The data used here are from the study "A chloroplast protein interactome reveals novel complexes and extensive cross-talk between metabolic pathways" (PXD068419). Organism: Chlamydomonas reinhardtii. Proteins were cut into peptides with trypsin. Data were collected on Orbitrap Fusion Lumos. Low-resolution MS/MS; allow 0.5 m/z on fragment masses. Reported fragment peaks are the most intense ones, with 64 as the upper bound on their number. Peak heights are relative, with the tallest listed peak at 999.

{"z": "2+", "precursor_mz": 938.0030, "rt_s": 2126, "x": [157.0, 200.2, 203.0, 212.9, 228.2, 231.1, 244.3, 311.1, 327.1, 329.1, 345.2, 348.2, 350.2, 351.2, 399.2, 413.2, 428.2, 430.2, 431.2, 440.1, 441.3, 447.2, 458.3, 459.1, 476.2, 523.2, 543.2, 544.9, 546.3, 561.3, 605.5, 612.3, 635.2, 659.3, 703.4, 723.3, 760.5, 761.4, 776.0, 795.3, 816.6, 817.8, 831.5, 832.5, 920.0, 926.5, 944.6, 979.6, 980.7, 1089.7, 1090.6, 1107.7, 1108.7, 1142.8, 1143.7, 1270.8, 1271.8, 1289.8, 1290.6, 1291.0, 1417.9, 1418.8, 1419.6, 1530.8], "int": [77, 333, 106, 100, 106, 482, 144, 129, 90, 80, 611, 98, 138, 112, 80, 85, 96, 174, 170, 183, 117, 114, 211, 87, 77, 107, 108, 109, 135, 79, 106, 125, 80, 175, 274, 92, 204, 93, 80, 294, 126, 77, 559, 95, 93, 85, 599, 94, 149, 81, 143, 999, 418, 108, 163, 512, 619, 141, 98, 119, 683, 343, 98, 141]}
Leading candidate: TENIFYYLATIATARK
Confidence: 0.99
Modifications: none; Calculated monoisotopic mass: 1873.9938 Da; Backbone bonds with an ion: 10 of 15; Protein match: Small ribosomal subunit protein uS3c (rps3, Q08365); Residues: 495-510; Precursor neutral mass: 1873.991 Da
Annotated peaks: 203.0 is a2, 231.1 is b2, 327.1 is b3-H2O, 345.2 is b3, 458.3 is b4, 546.3 is y5, 659.3 is y6, 760.5 is y7, 761.4 is y7 iso1, 831.5 is y8, 832.5 is y8 iso1, 944.6 is y9, 1089.7 is y10-H2O, 1090.6 is y10-NH3, 1107.7 is y10, 1108.7 is y10 iso1, 1270.8 is y11, 1417.9 is y12, 1418.8 is y12 iso1, 1530.8 is y13